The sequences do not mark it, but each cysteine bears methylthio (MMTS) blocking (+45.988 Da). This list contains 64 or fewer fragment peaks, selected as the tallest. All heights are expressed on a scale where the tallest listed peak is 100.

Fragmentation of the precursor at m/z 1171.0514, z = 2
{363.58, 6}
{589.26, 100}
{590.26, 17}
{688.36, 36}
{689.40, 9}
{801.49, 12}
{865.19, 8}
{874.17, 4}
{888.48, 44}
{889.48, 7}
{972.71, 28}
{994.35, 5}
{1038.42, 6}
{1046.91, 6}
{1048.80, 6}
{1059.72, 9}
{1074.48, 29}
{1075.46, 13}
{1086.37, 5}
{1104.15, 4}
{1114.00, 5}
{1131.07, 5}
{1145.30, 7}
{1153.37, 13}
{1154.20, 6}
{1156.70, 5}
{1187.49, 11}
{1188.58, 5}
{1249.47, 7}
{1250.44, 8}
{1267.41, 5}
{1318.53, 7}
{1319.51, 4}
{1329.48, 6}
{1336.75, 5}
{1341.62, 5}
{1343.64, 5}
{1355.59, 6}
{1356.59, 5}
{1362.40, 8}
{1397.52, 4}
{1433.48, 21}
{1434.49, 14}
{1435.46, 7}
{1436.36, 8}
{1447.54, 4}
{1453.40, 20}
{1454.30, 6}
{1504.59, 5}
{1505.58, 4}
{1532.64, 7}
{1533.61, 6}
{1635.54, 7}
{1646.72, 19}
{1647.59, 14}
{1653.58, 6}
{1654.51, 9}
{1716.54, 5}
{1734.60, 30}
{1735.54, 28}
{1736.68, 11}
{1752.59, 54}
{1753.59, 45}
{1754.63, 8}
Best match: TFCPTVNVDMLWSLVPESTR
Probability correct: 99%
Not ruled out: n/a
Calculated mass: 2340.0952 Da; Mass error: -3.0 ppm; Matched intensity: 76%; Bond coverage: 12 of 19; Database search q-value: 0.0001; Protein: Large ribosomal subunit protein uL15 (BEMITA_LOCUS13933, A0A9P0FA00); Residues: 68-87; Precursor neutral mass: 2340.088 Da
Labelled peaks:
589.26 → y5+
590.26 → y5+ 13C
688.36 → y6+
689.40 → y6+ 13C
801.49 → y7+
888.48 → y8+
889.48 → y8+ 13C
972.71 → y17++
1046.91 → y18++
1074.48 → y9+
1075.46 → y9+ 13C
1187.49 → y10+
1188.58 → y10+ 13C
1249.47 → b11-H2O+
1250.44 → b11-NH3+
1267.41 → b11+
1318.53 → y11+
1319.51 → y11+ 13C
1433.48 → y12+
1434.49 → y12+ 13C
1453.40 → b12+
1454.30 → b12+ 13C
1532.64 → y13+
1533.61 → y13+ 13C
1635.54 → b14-H2O+
1646.72 → y14+
1647.59 → y14+ 13C
1653.58 → b14+
1734.60 → b15-H2O+
1735.54 → b15-H2O+ 13C
1752.59 → b15+
1753.59 → b15+ 13C

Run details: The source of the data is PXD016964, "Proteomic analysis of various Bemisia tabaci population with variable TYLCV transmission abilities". Source organism: Bemisia tabaci. The sample: material: whole adult insects; medium: cotton seedlings. Proteolysis: trypsin. Tandem mass spectra were obtained on LTQ Orbitrap Velos. Low-resolution MS/MS; allow 0.5 m/z on fragment masses.